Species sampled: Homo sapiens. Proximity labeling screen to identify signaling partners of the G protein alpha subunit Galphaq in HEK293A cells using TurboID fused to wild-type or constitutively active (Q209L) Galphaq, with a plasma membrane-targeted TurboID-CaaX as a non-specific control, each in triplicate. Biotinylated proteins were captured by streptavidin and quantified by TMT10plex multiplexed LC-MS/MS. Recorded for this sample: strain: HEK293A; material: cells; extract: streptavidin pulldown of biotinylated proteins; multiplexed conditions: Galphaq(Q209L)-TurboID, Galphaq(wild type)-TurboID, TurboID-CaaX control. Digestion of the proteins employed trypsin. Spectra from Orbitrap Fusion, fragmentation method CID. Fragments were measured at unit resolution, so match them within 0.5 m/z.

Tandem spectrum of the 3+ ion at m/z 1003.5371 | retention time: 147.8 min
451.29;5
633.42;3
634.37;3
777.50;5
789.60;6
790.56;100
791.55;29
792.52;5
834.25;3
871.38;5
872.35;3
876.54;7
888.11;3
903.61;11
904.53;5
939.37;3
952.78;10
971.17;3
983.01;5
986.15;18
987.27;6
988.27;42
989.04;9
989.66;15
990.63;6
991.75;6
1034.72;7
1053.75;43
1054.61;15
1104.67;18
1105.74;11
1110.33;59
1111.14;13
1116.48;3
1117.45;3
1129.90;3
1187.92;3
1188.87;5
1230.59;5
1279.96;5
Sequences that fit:
1) [+304.2071]-TAAASAVLDPEEEWEAMLPELK[+304.2071], fairly confident
Calculated mass: 3007.5709 Da
Error: +6.2 ppm
Matched intensity: 73%
Cleavages seen: 10 of 21
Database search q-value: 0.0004
Precursor neutral mass: 3007.589 Da
Order taken from the database: T1-A6, P10-W14, P19-L21
Interpreted peaks:
mz,ion
451.29,y1
790.56,y4
903.61,y5
1034.72,y6
1105.74,y7
777.50,b6
876.54,b7
989.66,b8
1104.67,b9
888.11,b14^2+
952.78,b15^2+
988.27,b16^2+
1053.75,b17^2+
1110.33,b18^2+
791.55,y4 iso1
990.63,b8 iso1